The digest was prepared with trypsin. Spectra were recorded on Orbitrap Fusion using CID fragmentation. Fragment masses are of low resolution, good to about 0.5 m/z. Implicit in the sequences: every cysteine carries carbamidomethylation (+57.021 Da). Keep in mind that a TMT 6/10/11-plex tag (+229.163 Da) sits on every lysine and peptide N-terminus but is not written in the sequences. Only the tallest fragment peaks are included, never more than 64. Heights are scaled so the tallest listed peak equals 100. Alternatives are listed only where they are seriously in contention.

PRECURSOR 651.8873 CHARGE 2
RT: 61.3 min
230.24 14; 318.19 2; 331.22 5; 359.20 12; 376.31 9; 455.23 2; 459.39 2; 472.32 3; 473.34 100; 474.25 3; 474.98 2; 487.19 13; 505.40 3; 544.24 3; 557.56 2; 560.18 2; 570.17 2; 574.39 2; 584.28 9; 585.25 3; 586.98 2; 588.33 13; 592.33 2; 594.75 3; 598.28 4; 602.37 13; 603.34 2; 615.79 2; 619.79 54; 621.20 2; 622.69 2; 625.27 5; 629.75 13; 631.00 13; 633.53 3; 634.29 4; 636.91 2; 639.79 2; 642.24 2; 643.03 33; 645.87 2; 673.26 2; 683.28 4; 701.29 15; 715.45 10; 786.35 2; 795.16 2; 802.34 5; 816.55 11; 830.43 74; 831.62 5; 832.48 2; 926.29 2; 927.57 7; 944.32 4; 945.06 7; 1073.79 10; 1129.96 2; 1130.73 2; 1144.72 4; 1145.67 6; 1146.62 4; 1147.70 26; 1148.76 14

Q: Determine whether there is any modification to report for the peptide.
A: Negative.

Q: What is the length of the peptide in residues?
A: The peptide is 7 residues long.

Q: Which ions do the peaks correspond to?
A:
- y1, 376.31
- y2, 473.34
- y3, 602.37
- y4, 715.45
- y5, 816.55
- b1, 359.20
- b2, 487.19
- b3, 588.33
- b4, 701.29
- b5, 830.43
- y2-H2O, 455.23
- y3-H2O, 584.28
- a1, 331.22
- a2, 459.39
- prec-H2O++, 643.03
- y2 isotope, 474.25
- y3 isotope, 603.34
- b5 isotope, 831.62

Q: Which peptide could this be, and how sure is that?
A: {"EQTLEPK": 0.99}

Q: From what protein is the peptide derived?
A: Linear gramicidin synthase subunit C (PAPYR_2616, A0ABQ8UQN4), residues 6780 to 6786; number of other genes with the same peptide: 1.

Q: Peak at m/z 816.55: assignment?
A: The ion y5 gives the peak at m/z 816.55; it corresponds to the last 5 residues (TLEPK), charge 1+.

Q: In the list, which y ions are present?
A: y1, y2, y3, y4 and y5.